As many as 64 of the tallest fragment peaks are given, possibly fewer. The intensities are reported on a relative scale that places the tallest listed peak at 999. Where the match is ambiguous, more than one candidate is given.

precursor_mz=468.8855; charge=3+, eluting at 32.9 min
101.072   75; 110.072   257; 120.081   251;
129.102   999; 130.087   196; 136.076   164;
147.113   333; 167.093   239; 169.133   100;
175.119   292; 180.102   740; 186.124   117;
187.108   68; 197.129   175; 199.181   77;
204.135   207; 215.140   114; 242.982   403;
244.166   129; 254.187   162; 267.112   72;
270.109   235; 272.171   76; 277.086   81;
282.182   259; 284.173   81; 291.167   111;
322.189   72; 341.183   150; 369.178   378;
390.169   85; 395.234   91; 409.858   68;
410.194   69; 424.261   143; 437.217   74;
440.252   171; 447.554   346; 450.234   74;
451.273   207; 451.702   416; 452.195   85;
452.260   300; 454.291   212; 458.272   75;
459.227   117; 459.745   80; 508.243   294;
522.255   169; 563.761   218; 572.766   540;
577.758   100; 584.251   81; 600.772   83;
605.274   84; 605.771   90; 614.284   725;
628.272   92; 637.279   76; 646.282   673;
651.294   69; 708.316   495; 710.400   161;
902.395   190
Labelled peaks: 147.11 is y1+, 204.14 is y2+, 291.17 is y3+, 522.26 is y6+, 651.29 is y7+, 708.32 is y8+, 902.40 is y9+, 451.70 is y9++, 508.24 is y10++, 572.77 is y11++, 646.28 is y12++, 390.17 is b3+, 129.10 is y1-H2O+, 130.09 is y1-NH3+, 186.12 is y2-H2O+, 187.11 is y2-NH3+, 563.76 is y11-H2O++, 614.28 is y12-CH4SO++, 637.28 is y12-H2O++, 197.13 is b2-CH4SO+, 447.55 is prec-CH4SO+++, 437.22 is internal-ELH(cam), 584.25 is internal-M(ox)ELH(cam), 110.07 is imm H
Best match: LM(ox)ELH(cam)GEGSSSGK 90%
Molecular formula: C56H93N17O23S; Theoretical neutral mass: 1403.6351 Da; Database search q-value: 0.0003; Protein: Small ribosomal subunit protein eS1 (RPS3A, P61247); Measured neutral mass: 1403.635 Da; Stretches of unproven order: G8-S10

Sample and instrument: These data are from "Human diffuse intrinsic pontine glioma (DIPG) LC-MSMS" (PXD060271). Species of origin: Homo sapiens. The sample was digested using trypsin. Precursors were fragmented using HCD; instrument: Q Exactive HF.